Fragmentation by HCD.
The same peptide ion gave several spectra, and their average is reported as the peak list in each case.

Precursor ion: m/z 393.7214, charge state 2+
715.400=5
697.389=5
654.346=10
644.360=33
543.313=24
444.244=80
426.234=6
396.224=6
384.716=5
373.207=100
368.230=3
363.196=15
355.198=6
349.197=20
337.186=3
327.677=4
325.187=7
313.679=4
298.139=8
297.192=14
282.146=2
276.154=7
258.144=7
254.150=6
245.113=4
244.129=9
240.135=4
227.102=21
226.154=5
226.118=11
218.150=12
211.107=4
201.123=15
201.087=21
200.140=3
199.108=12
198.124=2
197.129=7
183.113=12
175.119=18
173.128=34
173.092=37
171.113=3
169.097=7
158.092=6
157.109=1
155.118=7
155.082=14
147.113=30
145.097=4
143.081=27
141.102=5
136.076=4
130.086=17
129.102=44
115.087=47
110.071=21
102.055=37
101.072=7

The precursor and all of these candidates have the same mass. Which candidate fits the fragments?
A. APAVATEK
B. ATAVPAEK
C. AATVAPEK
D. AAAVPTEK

Best fit: C

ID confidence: high
Labelled peaks: [(102.055, "immonium E"), (115.087, "a2"), (129.102, "y1-H2O"), (130.086, "y1-NH3"), (141.102, "int(AP-CO)"), (143.081, "b2"), (145.097, "int(AT-CO)"), (147.113, "y1"), (155.082, "int(AT-H2O)"), (169.097, "int(AP)"), (171.113, "int(VA)"), (173.092, "int(AT)"), (173.128, "int(TV-CO)"), (183.113, "int(TV-H2O)"), (199.108, "int(PE-CO)"), (201.123, "int(TV)"), (226.118, "b3-H2O"), (227.102, "int(PE)"), (244.129, "b3"), (258.144, "y2-H2O"), (276.154, "y2"), (298.139, "int(APE)"), (313.679, "y6-H2O++"), (325.187, "b4-H2O"), (349.197, "y7-H2O++"), (355.198, "y3-H2O"), (373.207, "y3"), (384.716, "p-H2O++"), (396.224, "b5-H2O"), (426.234, "y4-H2O"), (444.244, "y4"), (543.313, "y5"), (644.360, "y6"), (697.389, "y7-H2O"), (715.400, "y7")]